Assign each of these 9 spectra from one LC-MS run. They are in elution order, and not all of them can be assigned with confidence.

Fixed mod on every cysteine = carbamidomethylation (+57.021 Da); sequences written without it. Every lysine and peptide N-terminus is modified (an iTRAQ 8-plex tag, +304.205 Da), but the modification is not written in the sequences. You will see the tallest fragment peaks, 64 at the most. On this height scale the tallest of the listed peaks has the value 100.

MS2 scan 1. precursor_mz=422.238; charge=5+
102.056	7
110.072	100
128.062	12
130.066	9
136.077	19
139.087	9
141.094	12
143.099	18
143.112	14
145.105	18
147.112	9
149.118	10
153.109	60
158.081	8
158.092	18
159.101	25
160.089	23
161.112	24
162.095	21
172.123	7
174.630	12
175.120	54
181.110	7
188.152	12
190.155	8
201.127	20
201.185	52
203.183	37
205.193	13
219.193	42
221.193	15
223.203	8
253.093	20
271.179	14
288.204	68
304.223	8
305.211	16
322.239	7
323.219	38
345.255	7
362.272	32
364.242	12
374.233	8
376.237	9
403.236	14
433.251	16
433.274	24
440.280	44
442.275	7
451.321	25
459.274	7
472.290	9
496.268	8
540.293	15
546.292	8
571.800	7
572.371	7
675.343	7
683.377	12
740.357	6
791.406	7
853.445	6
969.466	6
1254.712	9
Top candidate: no confident match

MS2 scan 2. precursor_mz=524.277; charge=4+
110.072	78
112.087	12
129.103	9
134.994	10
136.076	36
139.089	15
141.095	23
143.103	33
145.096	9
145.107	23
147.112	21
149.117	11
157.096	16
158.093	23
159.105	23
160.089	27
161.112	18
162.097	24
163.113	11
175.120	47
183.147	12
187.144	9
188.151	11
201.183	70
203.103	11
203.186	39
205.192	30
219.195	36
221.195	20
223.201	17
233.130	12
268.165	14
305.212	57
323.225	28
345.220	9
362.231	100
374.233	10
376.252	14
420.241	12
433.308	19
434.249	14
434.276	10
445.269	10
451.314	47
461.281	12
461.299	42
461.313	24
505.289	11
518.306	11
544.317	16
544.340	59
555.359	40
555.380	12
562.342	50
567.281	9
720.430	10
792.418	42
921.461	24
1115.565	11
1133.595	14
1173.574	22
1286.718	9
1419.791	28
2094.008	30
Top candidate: unidentified

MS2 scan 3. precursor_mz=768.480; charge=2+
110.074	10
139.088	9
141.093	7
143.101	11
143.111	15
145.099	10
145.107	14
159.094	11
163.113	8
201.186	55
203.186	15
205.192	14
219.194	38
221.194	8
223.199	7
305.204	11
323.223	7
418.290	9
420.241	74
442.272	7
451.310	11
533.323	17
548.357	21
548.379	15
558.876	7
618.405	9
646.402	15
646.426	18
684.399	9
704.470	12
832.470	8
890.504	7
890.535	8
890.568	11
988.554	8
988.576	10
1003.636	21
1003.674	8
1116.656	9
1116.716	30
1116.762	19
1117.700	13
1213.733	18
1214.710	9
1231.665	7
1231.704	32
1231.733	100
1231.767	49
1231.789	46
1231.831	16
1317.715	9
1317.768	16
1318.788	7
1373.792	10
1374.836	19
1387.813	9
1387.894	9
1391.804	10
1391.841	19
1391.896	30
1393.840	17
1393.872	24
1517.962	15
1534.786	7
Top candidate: DILWRPK [0.90]
Bond coverage: 6 of 6
Organism: Felis catus
Peaks accounted for: 451.310 = y1; 548.379 = y2; 704.470 = y3; 890.535 = y4; 1003.636 = y5; 1116.716 = y6; 420.241 = b1; 533.323 = b2; 646.402 = b3; 988.576 = b5; 618.405 = a3; 159.094 = immonium W

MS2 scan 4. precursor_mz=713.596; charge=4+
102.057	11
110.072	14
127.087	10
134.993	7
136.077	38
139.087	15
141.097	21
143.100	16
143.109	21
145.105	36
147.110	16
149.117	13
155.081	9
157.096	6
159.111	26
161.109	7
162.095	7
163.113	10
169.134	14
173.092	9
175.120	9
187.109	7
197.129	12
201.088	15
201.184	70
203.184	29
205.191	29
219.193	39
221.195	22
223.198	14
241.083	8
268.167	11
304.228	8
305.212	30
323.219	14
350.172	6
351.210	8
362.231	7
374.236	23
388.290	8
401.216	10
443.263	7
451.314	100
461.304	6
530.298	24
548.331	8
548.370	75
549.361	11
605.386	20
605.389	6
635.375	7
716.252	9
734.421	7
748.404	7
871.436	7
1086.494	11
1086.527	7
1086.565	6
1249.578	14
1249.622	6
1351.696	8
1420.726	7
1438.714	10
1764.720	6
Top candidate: none found

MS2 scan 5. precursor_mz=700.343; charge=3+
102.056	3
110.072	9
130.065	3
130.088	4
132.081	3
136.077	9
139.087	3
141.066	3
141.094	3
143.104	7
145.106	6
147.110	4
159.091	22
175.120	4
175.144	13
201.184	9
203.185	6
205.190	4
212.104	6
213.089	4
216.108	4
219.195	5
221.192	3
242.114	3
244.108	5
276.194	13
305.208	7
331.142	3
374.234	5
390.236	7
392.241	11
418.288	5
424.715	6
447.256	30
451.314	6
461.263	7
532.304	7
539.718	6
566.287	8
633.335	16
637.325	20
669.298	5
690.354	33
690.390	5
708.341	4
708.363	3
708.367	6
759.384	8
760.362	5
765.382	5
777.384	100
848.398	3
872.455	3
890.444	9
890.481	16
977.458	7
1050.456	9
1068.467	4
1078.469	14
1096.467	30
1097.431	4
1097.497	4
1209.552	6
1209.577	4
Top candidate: unassigned

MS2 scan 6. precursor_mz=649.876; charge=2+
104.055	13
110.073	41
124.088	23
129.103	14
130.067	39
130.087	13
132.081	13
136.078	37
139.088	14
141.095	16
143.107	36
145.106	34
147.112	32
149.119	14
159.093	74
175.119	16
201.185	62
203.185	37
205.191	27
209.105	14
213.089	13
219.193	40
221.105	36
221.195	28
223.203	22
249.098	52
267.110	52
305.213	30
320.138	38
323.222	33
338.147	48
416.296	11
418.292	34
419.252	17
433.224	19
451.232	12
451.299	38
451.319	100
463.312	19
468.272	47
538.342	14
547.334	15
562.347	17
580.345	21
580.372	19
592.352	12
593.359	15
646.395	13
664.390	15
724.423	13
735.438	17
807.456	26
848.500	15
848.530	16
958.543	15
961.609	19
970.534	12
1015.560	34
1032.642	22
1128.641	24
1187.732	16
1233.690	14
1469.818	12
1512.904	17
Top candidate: unidentified

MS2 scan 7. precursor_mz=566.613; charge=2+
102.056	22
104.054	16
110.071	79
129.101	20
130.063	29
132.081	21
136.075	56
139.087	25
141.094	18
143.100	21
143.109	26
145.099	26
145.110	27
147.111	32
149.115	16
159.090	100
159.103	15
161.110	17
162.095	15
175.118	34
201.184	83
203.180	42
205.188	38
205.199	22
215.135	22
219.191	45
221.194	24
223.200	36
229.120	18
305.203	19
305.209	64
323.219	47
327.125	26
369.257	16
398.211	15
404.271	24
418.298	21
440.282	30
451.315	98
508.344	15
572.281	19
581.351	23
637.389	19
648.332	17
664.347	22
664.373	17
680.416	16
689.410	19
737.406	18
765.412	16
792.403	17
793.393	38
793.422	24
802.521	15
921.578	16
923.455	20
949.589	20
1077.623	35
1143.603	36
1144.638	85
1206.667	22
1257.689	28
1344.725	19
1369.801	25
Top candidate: none found

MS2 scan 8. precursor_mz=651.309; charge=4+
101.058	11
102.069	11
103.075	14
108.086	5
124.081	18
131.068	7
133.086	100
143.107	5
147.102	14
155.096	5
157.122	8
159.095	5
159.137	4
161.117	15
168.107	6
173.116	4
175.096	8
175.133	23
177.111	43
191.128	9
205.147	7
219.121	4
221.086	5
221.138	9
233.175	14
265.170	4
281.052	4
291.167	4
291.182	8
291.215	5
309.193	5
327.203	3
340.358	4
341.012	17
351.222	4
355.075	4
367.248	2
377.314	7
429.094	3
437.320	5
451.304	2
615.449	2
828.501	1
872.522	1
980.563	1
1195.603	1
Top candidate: no confident match

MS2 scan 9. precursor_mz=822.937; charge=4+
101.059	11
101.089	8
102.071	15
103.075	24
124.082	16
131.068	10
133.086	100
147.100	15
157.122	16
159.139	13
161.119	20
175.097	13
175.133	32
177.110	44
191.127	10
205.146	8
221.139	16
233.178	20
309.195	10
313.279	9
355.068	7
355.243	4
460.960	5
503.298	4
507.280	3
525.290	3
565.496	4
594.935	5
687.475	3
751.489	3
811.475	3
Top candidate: not identified

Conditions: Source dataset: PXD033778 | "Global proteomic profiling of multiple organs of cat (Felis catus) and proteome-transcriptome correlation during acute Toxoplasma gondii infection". Sample origin: Felis catus. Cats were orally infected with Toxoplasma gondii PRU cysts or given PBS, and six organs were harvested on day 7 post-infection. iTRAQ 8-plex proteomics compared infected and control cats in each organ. Recorded for this sample: time: 7 days post-infection. The sample was digested using trypsin. Data were collected on TripleTOF 5600.